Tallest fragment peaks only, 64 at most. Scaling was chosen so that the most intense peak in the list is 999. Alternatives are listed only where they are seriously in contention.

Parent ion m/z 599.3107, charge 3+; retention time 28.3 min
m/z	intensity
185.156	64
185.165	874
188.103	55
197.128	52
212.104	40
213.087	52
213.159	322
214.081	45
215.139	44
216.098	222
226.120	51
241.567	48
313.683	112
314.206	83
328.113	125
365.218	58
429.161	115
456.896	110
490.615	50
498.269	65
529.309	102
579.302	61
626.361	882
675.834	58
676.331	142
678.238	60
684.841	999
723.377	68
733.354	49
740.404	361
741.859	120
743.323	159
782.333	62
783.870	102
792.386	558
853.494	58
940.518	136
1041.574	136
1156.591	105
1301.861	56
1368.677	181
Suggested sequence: VITNPDDTSLNPPREK, secure
Modifications: none
Elemental formula: C76H126N22O28
Calculated monoisotopic mass: 1794.9112 Da
Mass error: -0.5 ppm
Intensity explained: 87%
Protein's organism: Chaetomium thermophilum
Order taken from the database: V1-I2, P5-D6, P13-K16
Annotated peaks: 684.841: y12²⁺; 626.361: y5; 185.165: a2; 792.386: y14²⁺; 740.404: y6; 213.159: b2; 216.098: int(TN); 1368.677: y12; 676.331: y12-NH3²⁺; 940.518: y8; 1041.574: y9; 328.113: int(PDD); 741.859: y13²⁺; 429.161: int(PDDT); 313.683: y5²⁺; 1156.591: y10; 529.309: y4; 783.870: y14-NH3²⁺; 314.206: b3; 723.377: y6-NH3; 675.834: y12-H2O²⁺; 853.494: y7; 188.103: int(TN-CO); 213.087: int(PD); 197.128: int(IT-H2O); 733.354: y13-NH3²⁺; 215.139: int(IT); 212.104: int(NP)

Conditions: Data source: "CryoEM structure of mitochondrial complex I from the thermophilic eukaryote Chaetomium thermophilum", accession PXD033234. The sample was prepared from Thermochaetoides thermophila. Recorded for this sample: material: purified mitochondrial complex I. Cleavage enzyme: trypsin. The peptide ions were fragmented by HCD; the mass spectrometer was Orbitrap Fusion Lumos.